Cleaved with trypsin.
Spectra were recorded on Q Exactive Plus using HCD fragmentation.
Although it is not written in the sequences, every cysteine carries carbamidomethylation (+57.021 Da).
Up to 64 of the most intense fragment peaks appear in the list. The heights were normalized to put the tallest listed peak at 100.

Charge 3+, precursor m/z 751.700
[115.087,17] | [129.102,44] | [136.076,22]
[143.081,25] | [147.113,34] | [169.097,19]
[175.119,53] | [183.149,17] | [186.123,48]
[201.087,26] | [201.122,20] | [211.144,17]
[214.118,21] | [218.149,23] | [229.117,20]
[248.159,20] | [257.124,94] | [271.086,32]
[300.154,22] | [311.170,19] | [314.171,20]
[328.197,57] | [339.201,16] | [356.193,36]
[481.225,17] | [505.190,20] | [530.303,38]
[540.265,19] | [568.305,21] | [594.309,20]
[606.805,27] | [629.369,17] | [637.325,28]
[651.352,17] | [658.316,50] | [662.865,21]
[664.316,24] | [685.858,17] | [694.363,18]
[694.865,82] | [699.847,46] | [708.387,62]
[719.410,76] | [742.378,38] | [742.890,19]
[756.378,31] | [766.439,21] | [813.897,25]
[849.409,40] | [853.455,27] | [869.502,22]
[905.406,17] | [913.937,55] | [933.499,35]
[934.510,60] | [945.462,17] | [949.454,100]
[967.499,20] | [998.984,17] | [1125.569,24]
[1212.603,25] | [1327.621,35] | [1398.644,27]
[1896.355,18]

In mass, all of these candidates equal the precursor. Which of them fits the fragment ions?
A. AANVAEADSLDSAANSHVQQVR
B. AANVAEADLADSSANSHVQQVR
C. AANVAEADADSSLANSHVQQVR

B. The counts of b and y ions that match are 15 for A, 21 for B and 15 for C.

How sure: very strong
Fragment annotation:
  115.087 a2
  143.081 b2
  175.119 y1
  186.123 internal NV-CO
  201.087 internal AE
  201.122 internal DL-CO
  214.118 internal NV
  229.117 internal DL
  257.124 b3
  300.154 internal VAE
  328.197 a4
  356.193 b4
  530.303 y4
  606.805 y11²⁺
  629.369 y5
  664.316 y12²⁺
  699.847 y13²⁺
  756.378 y14²⁺
  766.439 y6
  813.897 y15²⁺
  849.409 y16²⁺
  853.455 y7
  905.406 y17-NH3²⁺
  913.937 y17²⁺
  949.454 y18²⁺
  967.499 y8
  998.984 y19²⁺
  1125.569 y10
  1212.603 y11
  1327.621 y12